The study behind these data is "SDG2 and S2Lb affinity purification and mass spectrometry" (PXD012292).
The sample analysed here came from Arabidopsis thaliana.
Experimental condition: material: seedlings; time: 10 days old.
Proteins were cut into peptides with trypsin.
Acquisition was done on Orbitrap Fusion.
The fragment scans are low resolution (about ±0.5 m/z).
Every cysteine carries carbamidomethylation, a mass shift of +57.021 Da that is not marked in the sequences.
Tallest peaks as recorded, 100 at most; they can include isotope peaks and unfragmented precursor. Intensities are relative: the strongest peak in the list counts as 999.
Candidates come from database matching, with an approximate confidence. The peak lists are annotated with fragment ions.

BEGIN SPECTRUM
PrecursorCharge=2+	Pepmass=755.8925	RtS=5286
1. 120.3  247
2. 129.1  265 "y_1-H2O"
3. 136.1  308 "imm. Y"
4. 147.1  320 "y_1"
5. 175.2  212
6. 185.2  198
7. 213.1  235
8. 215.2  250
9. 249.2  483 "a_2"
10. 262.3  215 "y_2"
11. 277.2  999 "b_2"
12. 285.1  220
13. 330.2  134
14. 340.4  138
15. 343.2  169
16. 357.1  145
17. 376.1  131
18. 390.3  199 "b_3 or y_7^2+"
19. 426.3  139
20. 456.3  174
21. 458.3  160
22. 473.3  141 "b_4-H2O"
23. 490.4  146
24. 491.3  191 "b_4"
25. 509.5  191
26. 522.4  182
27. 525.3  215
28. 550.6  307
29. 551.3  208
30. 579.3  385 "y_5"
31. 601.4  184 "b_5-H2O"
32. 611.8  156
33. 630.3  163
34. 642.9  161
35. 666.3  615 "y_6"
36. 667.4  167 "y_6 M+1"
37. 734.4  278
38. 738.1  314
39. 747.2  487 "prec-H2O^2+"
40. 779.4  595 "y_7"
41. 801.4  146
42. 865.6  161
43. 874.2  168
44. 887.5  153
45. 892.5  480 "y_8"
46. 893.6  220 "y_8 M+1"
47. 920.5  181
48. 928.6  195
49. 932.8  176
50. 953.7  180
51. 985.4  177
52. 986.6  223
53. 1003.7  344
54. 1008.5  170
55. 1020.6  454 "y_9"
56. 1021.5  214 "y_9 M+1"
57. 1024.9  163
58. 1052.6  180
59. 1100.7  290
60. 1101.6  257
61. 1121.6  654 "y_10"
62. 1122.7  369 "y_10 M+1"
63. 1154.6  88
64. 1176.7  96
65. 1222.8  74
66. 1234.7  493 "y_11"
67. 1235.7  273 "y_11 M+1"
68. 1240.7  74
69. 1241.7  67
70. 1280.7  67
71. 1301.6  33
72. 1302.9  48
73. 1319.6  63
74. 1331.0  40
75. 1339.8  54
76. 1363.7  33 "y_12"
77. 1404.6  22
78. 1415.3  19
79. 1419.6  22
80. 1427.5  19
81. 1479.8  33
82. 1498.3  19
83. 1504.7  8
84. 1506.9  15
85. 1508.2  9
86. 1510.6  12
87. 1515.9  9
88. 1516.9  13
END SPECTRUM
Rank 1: FELTQLLSGPYDK
Confidence in the match: confident
Mods: none
Calculated mass: 1509.7715 Da
Precursor mass error: -0.7 ppm
Bond coverage: 10 of 12
Neutral mass: 1509.770 Da